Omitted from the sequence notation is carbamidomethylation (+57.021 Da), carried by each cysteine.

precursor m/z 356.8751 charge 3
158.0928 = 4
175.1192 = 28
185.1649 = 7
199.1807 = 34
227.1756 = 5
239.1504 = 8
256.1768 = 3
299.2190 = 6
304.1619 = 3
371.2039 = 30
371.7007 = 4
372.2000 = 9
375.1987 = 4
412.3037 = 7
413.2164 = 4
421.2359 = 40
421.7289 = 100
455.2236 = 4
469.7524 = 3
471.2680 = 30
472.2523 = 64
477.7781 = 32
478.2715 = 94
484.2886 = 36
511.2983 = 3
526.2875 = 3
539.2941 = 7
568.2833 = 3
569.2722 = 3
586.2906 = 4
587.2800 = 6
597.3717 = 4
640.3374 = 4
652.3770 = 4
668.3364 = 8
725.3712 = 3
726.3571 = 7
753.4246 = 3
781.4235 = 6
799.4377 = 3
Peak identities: 158.0928: y1-NH3+, 175.1192: y1+, 199.1807: a2+, 227.1756: b2+, 256.1768: internal VR, 304.1619: y2+, 371.2039: internal VRD, 375.1987: y3+, 413.2164: y7-NH3++, 421.7289: y7++, 455.2236: y4-NH3+, 469.7524: y8-NH3++, 472.2523: y4+, 478.2715: y8++, 484.2886: internal LVRD, 569.2722: y5-H2O+, 587.2800: y5+, 597.3717: b5+, 725.3712: y6-H2O+, 726.3571: y6-NH3+
Putative peptide: LLVRDPAQ(deam)R
Conf.: very strong
Mods: deamidation on Q8
Molecular formula: C46H81N15O14
Calculated mass: 1067.6087 Da
Mass error: -4.9 ppm
Explained intensity: 70%
Bonds covered: 7 of 8
From protein: Serine/threonine-protein kinase PAK 4 (PAK4, O96013)
Residues: 552-560
Organism: Homo sapiens

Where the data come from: Sample: Homo sapiens. Digestion enzyme: trypsin. Spectra were acquired by HCD fragmentation.